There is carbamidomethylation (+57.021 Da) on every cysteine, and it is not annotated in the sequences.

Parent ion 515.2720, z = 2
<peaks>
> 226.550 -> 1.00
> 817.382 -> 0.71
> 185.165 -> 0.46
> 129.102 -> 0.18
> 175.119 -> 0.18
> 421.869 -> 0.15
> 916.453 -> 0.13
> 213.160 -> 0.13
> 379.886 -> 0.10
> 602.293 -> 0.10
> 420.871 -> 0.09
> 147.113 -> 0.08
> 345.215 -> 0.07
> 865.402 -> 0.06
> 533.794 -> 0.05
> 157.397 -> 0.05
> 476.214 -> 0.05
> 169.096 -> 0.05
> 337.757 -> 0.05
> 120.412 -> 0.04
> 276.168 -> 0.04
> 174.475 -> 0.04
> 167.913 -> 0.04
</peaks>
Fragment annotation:
175.119 y1
276.168 y2
602.293 y4
817.382 y6
916.453 y7
213.160 b2
185.165 a2
Match: IVSQYYTR
Assignment confidence: 99%
Could also be: none found
Mass error: +0.3 ppm
Intensity explained: 45%
Backbone bonds with an ion: 5 of 7
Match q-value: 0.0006
Precursor neutral mass: 1028.529 Da

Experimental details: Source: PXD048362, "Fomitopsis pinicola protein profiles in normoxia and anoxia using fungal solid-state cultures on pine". Taxonomy: Fomitopsis pinicola. The digest was prepared with trypsin. MS/MS acquired on Orbitrap Exploris 480.